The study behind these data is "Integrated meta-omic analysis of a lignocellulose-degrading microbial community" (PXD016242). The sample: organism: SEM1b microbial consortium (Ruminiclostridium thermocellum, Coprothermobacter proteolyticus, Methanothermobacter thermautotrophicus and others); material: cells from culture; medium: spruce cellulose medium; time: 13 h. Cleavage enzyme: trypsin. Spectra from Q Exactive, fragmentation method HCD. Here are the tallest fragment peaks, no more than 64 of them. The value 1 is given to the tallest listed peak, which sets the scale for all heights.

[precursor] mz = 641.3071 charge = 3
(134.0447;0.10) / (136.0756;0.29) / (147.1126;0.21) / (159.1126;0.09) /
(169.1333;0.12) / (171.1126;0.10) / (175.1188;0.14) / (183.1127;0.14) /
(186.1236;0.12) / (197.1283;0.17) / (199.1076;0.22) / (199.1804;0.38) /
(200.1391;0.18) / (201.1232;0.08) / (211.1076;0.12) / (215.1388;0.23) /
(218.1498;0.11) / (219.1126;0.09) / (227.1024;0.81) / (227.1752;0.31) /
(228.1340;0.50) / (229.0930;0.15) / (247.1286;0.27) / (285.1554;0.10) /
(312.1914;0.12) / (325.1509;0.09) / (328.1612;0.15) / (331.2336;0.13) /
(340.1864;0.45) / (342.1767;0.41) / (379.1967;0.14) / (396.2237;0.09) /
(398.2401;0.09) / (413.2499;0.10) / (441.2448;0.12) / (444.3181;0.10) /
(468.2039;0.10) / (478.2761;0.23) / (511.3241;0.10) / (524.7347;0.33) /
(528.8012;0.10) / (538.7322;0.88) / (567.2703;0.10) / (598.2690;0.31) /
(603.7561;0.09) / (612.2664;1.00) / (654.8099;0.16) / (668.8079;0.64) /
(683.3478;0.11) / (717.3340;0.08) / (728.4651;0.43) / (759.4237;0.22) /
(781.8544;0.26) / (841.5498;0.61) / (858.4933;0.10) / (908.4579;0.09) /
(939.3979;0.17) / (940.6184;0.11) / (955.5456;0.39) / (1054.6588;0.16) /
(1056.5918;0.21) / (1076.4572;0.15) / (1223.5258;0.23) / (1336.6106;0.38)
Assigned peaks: y1 134.0447, y2 247.1286, IPE internal 340.1864, b4 468.2039, LHVQ internal 478.2761, b9^2 538.7322, b5 567.2703, b10-NH3^2 603.7561, b10^2 612.2664, b11^2 668.8079, b12^2 717.3340, b13^2 781.8544, b8 939.3979, b9 1076.4572, b10 1223.5258, b11 1336.6106
Putative peptide: C(cam)GLHVQEDHFIPEIID (0.99)
Chemical formula: C85H128N22O27S; Calculated monoisotopic mass: 1920.9040 Da; Error: -2.4 ppm; Backbone bonds with an ion: 10 of 15; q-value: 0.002; Protein match: Phenylacetate-coenzyme A ligase (Cthe_0615, A3DD21); Location: 253-268; Taxon: Acetivibrio thermocellus; Precursor neutral mass: 1920.899 Da; Termini: one end was not made by the enzyme; Order not shown by the fragments: C1-H4, Q6-D8